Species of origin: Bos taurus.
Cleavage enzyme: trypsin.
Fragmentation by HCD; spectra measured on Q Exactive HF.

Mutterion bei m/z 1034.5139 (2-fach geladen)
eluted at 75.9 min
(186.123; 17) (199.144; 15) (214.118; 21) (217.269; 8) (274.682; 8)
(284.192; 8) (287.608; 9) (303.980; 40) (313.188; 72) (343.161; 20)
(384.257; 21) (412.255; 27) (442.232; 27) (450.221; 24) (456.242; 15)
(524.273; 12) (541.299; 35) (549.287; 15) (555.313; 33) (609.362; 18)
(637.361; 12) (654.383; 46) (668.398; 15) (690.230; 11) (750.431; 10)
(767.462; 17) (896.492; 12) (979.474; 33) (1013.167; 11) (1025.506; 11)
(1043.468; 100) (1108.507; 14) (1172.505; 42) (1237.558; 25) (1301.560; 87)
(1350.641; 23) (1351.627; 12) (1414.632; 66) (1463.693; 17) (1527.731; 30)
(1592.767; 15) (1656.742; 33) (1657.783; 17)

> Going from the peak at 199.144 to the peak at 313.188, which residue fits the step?
The gap amounts to 114.044; the matching residue is asparagine (N) at residue mass 114.043.

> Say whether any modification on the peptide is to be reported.
Yes, report oxidation on M11.

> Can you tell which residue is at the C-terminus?
Lysine, K.

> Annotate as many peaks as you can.
186.123 int. VN-CO
199.144 b2
214.118 int. VN
313.188 b3
343.161 int. NVE
384.257 a4
412.255 b4
442.232 int. VNVE
450.221 y4
456.242 int. NVEI
524.273 b5-NH3
541.299 b5
549.287 y5
637.361 b6-NH3
654.383 b6
750.431 b7-NH3
767.462 b7
896.492 b8
979.474 y9-CH4SO
1025.506 precursor-H2O^2+
1043.468 y9
1108.507 y10-CH4SO
1172.505 y10
1237.558 y11-CH4SO
1301.560 y11
1350.641 y12-CH4SO
1414.632 y12
1527.731 y13
1592.767 y14-CH4SO
1656.742 y14

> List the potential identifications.
VVNVEIIEEPM(+15.99)SYVSSEK
Probability: 99%
Alternative assignments: -

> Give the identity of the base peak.
At m/z 1043.468 the ion is y9, which denotes the last 9 residues (PMSYVSSEK), charge 1+.

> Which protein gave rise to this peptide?
Synemin (SYNM, E1BIS6), residues 810 to 827.

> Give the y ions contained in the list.
y4, y5, y9, y10, y11, y12, y13 and y14.

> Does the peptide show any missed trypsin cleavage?
None were missed.